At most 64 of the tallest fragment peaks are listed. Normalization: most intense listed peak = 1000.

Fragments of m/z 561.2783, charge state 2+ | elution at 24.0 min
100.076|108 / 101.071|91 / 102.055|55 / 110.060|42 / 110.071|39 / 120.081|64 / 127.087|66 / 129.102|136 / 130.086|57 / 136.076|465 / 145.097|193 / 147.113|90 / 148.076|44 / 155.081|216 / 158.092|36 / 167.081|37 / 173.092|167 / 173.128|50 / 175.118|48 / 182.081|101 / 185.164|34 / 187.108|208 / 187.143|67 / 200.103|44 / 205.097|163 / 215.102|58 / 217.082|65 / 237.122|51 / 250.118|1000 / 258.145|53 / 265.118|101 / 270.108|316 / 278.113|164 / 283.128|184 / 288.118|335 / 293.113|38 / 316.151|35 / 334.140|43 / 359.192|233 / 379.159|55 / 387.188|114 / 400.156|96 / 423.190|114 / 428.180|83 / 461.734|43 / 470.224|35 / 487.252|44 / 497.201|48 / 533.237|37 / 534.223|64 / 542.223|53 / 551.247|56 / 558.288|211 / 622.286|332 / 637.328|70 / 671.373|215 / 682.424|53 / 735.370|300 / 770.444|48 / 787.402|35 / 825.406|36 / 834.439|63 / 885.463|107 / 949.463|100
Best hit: ATDVIAQM[+15.9949]EK [99%]
Precursor mass error: -1.2 ppm; Intensity explained: 49%; Bond coverage: 7 of 9; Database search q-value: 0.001; Precursor neutral mass: 1120.542 Da; Termini: one end was not made by the enzyme; Stretches of unproven order: A1-T2, M8-E9
Peak assignments: imm Q = 101.071, imm E = 102.055, y1-H2O = 129.102, y1-NH3 = 130.086, a2 = 145.097, y1 = 147.113, b2-H2O = 155.081, b2 = 173.092, y2-H2O = 258.145, b3-H2O = 270.108, b3 = 288.118, internal TDV = 316.151, a4 = 359.192, b4 = 387.188, y3 = 423.190, y4-CH4SO = 487.252, y4-H2O = 533.237, y4-NH3 = 534.223, y4 = 551.247, y5-CH4SO = 558.288, y5 = 622.286, y6-CH4SO = 671.373, y6 = 735.370, y7-CH4SO = 770.444, y7 = 834.439, y8-CH4SO = 885.463, y8 = 949.463

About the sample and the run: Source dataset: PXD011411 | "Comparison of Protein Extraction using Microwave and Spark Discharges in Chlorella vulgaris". Source species: Chlorella vulgaris. The protease here was trypsin. Fragment spectra were generated by HCD and measured on Q Exactive.